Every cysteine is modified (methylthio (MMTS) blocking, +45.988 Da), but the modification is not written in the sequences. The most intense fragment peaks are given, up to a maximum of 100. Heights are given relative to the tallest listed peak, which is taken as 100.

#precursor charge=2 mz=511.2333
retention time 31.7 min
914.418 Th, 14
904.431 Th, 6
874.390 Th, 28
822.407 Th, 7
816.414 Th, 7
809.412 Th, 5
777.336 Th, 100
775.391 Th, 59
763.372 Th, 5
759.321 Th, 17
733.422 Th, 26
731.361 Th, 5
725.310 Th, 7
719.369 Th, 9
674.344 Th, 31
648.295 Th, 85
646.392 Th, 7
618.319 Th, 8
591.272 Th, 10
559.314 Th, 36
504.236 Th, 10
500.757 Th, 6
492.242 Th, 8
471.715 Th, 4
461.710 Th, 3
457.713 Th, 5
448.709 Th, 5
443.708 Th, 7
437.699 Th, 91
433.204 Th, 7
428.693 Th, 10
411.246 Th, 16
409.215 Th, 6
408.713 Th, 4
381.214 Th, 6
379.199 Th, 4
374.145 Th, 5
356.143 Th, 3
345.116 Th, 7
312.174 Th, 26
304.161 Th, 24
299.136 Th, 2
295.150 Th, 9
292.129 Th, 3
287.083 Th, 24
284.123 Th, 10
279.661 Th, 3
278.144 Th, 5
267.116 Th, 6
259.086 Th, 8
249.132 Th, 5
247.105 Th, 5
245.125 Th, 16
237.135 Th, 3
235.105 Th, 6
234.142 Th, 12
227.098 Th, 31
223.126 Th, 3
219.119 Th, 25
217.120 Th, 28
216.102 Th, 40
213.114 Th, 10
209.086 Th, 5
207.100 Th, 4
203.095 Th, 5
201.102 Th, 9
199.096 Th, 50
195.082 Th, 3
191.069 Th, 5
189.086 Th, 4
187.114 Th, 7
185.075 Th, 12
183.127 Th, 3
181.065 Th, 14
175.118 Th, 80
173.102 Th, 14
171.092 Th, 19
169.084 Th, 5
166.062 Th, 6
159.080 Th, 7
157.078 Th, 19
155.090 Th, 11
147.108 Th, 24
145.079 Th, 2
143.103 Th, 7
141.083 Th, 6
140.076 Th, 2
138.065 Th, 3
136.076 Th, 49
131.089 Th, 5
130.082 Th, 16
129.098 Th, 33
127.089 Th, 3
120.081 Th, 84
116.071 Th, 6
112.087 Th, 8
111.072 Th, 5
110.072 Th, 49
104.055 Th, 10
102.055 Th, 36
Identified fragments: 175.118 [y1]; 304.161 [y2]; 433.204 [y3]; 504.236 [y4]; 591.272 [y5]; 648.295 [y6]; 777.336 [y7]; 874.390 [y8]; 437.699 [y8 2+]; 759.321 [y7-H2O]; 428.693 [y8-H2O 2+]; 284.123 [int PEG]; 102.055 [imm E]; 112.087 [imm R-NH3]; 120.081 [imm F]
Ranked matches:
  FPEGSAEER: confident
Modified residues: none; Theoretical neutral mass: 1020.4512 Da; Precursor mass error: +0.8 ppm; Share of listed intensity explained: 37%; Residues whose order the peaks leave open: none

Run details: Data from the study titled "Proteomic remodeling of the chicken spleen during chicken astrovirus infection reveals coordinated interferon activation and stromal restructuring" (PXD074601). Sample source (organism): Gallus gallus. Sample details: strain: specific-pathogen-free White Leghorn; material: spleen; time: 4 days post-infection. Cleavage enzyme: trypsin. Spectra from Q Exactive.